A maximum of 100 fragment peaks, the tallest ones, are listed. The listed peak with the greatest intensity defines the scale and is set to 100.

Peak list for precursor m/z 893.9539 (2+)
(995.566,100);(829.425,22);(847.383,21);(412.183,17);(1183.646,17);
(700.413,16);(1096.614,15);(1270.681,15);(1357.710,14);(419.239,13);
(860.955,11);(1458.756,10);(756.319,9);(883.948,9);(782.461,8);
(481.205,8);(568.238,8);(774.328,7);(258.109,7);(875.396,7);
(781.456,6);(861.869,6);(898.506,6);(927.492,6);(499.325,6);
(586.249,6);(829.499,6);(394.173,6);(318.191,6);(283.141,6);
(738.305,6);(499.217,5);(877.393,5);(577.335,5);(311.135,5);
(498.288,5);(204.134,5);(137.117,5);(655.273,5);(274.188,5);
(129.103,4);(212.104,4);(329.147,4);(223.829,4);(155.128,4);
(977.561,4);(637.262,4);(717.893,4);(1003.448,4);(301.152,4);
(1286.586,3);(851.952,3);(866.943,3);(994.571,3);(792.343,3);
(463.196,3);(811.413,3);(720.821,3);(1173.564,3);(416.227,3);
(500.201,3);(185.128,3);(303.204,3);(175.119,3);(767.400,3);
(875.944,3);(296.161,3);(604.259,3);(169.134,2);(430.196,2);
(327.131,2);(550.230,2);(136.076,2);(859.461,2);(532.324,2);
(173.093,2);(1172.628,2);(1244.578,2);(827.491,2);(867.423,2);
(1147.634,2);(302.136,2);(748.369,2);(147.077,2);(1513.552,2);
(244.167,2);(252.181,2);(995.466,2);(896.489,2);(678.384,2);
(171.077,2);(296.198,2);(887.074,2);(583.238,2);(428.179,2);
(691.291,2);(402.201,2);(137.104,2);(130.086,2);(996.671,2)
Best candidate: EAGATSSSTPPTPAITYK[+8.0142]
Assignment confidence: 0.99
Mods: a heavy SILAC label on K18
Precursor mass error: +3.2 ppm
Backbone bonds with an ion: 14 of 17
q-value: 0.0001
Protein match: Poly(A) RNA polymerase, mitochondrial (MTPAP, O46102)
Residues: 554-571
Labelled peaks: {"imm(Y)": 136.08, "y1-H2O": 137.12, "y1": 155.13, "a2": 173.09, "int. AI": 185.13, "b3": 258.11, "int. TPP": 296.16, "a4": 301.15, "b4-H2O": 311.14, "y2": 318.19, "b4": 329.15, "a5": 402.20, "b5-H2O": 412.18, "y3": 419.24, "b5": 430.20, "y9(2+)": 498.29, "b6-H2O": 499.22, "y4": 532.32, "int. PPTPAI": 577.34, "b7-H2O": 586.25, "b7": 604.26, "b8": 691.29, "y6": 700.41, "b9-H2O": 774.33, "b9": 792.34, "y17(2+)": 829.43, "y8": 898.51, "y9-H2O": 977.56, "y9": 995.57, "y10": 1096.61, "y11": 1183.65, "y12": 1270.68, "y13": 1357.71, "y14": 1458.76}

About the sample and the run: Species: Drosophila melanogaster. Sample conditions: strain: S2R+; material: cells; silac mix: Hakai knockdown (heavy) vs lacZ control knockdown (light), forward. Protease: trypsin. Setup: Q Exactive Plus, HCD.